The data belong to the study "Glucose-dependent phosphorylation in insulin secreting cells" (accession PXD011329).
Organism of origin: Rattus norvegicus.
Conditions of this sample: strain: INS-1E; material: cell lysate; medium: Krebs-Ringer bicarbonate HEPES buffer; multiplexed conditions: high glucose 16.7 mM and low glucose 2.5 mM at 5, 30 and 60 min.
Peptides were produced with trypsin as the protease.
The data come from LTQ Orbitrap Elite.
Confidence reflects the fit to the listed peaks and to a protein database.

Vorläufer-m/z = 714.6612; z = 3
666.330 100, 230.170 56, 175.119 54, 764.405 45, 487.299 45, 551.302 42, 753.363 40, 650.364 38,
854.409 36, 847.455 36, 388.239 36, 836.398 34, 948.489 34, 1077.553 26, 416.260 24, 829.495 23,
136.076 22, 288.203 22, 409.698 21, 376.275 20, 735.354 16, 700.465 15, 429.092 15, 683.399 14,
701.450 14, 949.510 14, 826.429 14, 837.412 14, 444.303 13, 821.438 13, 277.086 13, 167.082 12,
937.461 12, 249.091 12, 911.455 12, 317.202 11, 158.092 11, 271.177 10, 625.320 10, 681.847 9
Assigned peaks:
imm. Y 136.076
y1-NH3 158.092
y1 175.119
cleaved tag 230.170
int. TM(+15.99) 249.091
y2-NH3 271.177
int. M(+15.99)E 277.086
y2 288.203
b1 317.202
b2 388.239
y3 416.260
y4 487.299
b3 551.302
y5 650.364
b4 666.330
b5-H2O 735.354
b5 753.363
y6 764.405
b6-H2O 836.398
b6 854.409
y8-CH4SO 948.489
What it could be:
1. (+229.16)-SAYDSTM(+15.99)ETM(+15.99)NYAQIR - 99%
Molecular formula: C86[13C]4H141N22[15N]O33S2
Protein match: ATP-citrate synthase (Acly, P16638)
Residues: 576-591
Species: Rattus norvegicus
Precursor neutral mass: 2140.962 Da
Residues the ladder does not order: M7-M10